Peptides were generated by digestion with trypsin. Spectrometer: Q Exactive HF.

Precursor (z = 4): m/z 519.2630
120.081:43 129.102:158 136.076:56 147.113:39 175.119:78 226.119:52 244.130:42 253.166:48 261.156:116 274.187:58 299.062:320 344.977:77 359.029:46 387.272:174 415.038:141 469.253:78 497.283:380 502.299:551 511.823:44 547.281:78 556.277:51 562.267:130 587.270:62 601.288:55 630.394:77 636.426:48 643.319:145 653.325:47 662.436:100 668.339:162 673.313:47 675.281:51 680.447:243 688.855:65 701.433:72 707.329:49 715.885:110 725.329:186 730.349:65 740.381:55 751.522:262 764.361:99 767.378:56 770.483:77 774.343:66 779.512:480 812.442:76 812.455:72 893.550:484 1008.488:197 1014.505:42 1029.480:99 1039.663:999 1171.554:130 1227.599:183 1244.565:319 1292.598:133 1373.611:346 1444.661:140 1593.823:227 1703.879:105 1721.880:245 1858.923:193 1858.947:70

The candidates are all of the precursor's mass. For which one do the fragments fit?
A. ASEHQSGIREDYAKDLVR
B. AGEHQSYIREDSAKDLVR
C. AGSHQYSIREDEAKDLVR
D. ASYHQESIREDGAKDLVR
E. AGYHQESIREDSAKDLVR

Best fit: C

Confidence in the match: 0.99
Interpreted peaks:
136.08  Y immonium
175.12  y1
274.19  y2
387.27  y3
502.30  y4
630.39  y5
668.34  y17+++
701.43  y6
715.89  y12++
1244.57  b11
1373.61  b12
1593.82  y13
1703.88  y14-H2O
1721.88  y14
1858.95  y15